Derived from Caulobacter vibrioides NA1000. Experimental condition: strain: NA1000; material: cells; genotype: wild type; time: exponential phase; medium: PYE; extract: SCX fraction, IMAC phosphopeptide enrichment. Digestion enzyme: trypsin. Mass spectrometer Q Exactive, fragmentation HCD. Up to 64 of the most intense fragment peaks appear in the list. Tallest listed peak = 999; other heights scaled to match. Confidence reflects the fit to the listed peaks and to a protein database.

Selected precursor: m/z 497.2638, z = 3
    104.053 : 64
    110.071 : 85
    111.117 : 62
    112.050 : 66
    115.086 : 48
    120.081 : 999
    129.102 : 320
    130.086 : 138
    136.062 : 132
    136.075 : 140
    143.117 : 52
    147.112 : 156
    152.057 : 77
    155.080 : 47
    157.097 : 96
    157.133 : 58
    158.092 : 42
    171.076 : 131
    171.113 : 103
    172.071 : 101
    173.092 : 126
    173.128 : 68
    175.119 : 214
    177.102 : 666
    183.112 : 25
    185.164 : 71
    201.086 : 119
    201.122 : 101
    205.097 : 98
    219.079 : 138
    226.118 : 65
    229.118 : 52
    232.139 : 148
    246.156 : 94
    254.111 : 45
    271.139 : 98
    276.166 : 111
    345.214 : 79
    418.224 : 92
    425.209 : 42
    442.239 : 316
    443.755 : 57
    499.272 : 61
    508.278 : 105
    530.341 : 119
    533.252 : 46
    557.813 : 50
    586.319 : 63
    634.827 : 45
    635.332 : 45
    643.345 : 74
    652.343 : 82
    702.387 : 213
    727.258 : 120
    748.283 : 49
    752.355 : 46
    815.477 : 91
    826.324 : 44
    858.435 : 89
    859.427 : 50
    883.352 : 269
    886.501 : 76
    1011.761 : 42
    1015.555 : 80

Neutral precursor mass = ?
Mass (neutral) 1488.770 Da, computed as (m/z − 1.00728) × 3.

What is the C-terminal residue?
It is lysine (K).

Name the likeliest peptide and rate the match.
GFNGVEALGDNRIK [almost certain]

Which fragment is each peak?
147.11 -> y1+ | 530.34 -> y4+ | 702.39 -> y6+ | 815.48 -> y7+ | 886.50 -> y8+ | 443.76 -> y8++ | 1015.56 -> y9+ | 508.28 -> y9++ | 557.81 -> y10++ | 586.32 -> y11++ | 643.35 -> y12++ | 205.10 -> b2+ | 129.10 -> y1-H2O+ | 130.09 -> y1-NH3+ | 499.27 -> y9-H2O++ | 634.83 -> y12-NH3++ | 177.10 -> a2+ | 143.12 -> internal LG-CO | 157.10 -> internal GV | 171.11 -> internal LG | 172.07 -> internal NG | 173.09 -> internal EA-CO | 201.09 -> internal EA | 201.12 -> internal VE-CO | 229.12 -> internal VE | 271.14 -> internal NGV | 120.08 -> immonium F | 635.33 -> y12-NH3++ isotope